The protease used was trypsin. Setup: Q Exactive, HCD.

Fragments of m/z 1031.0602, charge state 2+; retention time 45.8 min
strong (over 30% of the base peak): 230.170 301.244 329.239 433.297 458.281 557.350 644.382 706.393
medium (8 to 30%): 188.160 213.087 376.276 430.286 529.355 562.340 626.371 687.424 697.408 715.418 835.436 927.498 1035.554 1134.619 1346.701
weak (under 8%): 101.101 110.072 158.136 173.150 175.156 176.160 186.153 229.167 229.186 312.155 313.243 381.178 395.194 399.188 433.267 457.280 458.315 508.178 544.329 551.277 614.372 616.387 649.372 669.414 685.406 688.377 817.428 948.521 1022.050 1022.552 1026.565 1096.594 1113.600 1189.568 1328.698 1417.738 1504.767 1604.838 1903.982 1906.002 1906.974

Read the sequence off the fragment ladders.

The precursor has m/z 1031.0602 and charge 2+, which gives a neutral mass of 2060.106 Da.

y-ion ladder, read starting at the C-terminus, from H2O plus a proton (19.018):
y1 376.276: +357.258 = K(+229.16)
y2 433.297: +57.021 = G
y3 562.340: +129.043 = E
y4 649.372: +87.032 = S
y5 706.393: +57.021 = G
y6 835.436: +129.043 = E
y7 948.521: +113.085 = L/I
y8 1035.554: +87.033 = S
y9 1134.619: +99.065 = V
y11 1346.701: +212.082 = possibly D + P (order not shown)
y12 1417.738: +71.037 = A
y13 1504.767: +87.029 = S
Intact peptide (MH+) less the final y ion: 556.35 = an open gap

b series | from N-terminus | start H+ (1.007):
b1 329.239: +328.232 = V with the terminal +229.16
b2 458.281: +129.042 = E
b3 557.350: +99.069 = V
b4 644.382: +87.032 = S
b5 715.418: +71.036 = A
b7 927.498: +212.080 = possibly D + P (order not shown)
b8 1026.565: +99.067 = V
b9 1113.600: +87.035 = S

These singly charged ions give only part of the sequence: (+229.16)-VEVSA[gap 212.080]VSLEGSEGK(+229.16). I and L are not distinguished.

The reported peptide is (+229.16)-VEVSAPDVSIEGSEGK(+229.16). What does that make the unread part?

Gap 212.080 -> PD (212.080)
The peptide's calculated mass is 2060.104 Da.

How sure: 0.99
Ions assigned: 376.276 = y1, 433.297 = y2, 562.340 = y3, 649.372 = y4, 706.393 = y5, 835.436 = y6, 948.521 = y7, 1035.554 = y8, 1134.619 = y9, 1346.701 = y11, 1417.738 = y12, 1504.767 = y13, 329.239 = b1, 458.281 = b2, 557.350 = b3, 644.382 = b4, 715.418 = b5, 927.498 = b7, 1026.565 = b8, 1113.600 = b9, 544.329 = y3-H2O, 688.377 = y5-H2O, 817.428 = y6-H2O, 1328.698 = y11-H2O, 626.371 = b4-H2O, 697.408 = b5-H2O, 301.244 = a1, 430.286 = a2, 529.355 = a3, 616.387 = a4, 687.424 = a5, 1022.050 = precursor-H2O^2, 1022.552 = precursor-NH3^2, 213.087 = int. PD, 312.155 = int. PDV, 399.188 = int. PDVS, 230.170 = intact tag